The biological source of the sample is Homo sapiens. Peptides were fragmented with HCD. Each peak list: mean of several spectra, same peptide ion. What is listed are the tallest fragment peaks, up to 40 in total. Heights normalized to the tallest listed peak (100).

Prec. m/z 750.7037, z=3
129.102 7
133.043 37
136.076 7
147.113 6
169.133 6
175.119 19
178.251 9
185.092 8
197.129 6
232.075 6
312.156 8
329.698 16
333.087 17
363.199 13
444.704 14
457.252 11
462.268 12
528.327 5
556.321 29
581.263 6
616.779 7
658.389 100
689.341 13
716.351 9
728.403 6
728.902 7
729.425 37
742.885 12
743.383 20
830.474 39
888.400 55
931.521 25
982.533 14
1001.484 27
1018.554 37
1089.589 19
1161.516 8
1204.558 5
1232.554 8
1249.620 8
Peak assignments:
658.389	y6
888.400	b9
830.474	y8
729.425	y7
133.043	Imm-C(cam)
1018.554	y10
556.321	b6
1001.484	b10
931.521	y9
1089.589	y11
175.119	y1
333.087	C[+57.0215]GD internal
329.698	y6(2+)
444.704	b9(2+)
363.199	y3
462.268	y4
457.252	b5
716.351	b7
1232.554	b12
1161.516	b11
1249.620	y12
616.779	b12(2+)
169.133	PV-CO internal
581.263	b11(2+)
197.129	PV internal
232.075	C[+57.0215]A internal
528.327	a6
1204.558	a12
Best match: SRGGVVC[+57.0215]GDLC[+57.0215]ASTTAPVVSTR
Match confidence: high, 99%
Alternative assignments: none
PTMs: carbamidomethylation on C7 and carbamidomethylation on C11
Theoretical neutral mass: 2249.0893 Da
Share of listed intensity explained: 83%
Species: Homo sapiens